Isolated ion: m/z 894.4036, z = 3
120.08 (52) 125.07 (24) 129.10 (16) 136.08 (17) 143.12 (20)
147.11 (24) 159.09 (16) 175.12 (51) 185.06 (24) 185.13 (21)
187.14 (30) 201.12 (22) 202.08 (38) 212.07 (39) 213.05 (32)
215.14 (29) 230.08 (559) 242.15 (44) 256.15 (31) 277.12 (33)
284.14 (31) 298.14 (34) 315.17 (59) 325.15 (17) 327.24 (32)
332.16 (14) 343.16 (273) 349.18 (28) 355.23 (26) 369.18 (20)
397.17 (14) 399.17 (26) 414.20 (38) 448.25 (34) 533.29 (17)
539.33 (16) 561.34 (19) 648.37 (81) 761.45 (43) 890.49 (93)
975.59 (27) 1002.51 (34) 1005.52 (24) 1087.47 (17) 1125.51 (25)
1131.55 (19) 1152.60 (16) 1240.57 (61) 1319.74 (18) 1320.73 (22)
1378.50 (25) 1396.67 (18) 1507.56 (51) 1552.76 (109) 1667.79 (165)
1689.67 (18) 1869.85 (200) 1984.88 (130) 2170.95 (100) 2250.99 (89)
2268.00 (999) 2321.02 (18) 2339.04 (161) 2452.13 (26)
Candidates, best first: {"DNLAPWDSDDRDEFDEISIVSSR": "very strong"}
Formula: C113H169N31O45; Explained intensity: 85%; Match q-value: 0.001; Order taken from the database: D1-N2, S8-D9, D12-E13
Peaks accounted for:
| m/z | ion |
|---|---|
| 120.08 | F immonium |
| 159.09 | W immonium |
| 175.12 | y1 |
| 185.13 | LA internal |
| 201.12 | IS internal |
| 202.08 | a2 |
| 212.07 | b2-H2O |
| 213.05 | b2-NH3 |
| 230.08 | b2 |
| 256.15 | PW-CO internal |
| 277.12 | EF internal |
| 284.14 | PW internal |
| 315.17 | a3 |
| 325.15 | b3-H2O |
| 332.16 | y3-NH3 |
| 343.16 | b3 |
| 349.18 | y3 |
| 397.17 | b4-NH3 |
| 399.17 | PWD internal |
| 414.20 | b4 |
| 448.25 | y4 |
| 561.34 | y5 |
| 648.37 | y6 |
| 761.45 | y7 |
| 890.49 | y8 |
| 1005.52 | y9 |
| 1125.51 | y19-H2O++ |
| 1152.60 | y10 |
| 1396.67 | y12 |
| 1552.76 | y13 |
| 1667.79 | y14 |
| 1869.85 | y16 |
| 1984.88 | y17 |
| 2170.95 | y18 |
| 2250.99 | y19-NH3 |
| 2268.00 | y19 |
| 2321.02 | y20-H2O |
| 2339.04 | y20 |
| 2452.13 | y21 |

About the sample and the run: Species listed for the study: Spodoptera frugiperda and Trichoplusia ni. Experimental condition: strain: Sf21; material: cells; extract: tryptic peptides, high pH reversed-phase prefractionated; method: MaxQuant Andromeda peak list, HCD FTMS. Digestion enzyme: trypsin. Note that fragments of known charge are reported as if singly charged.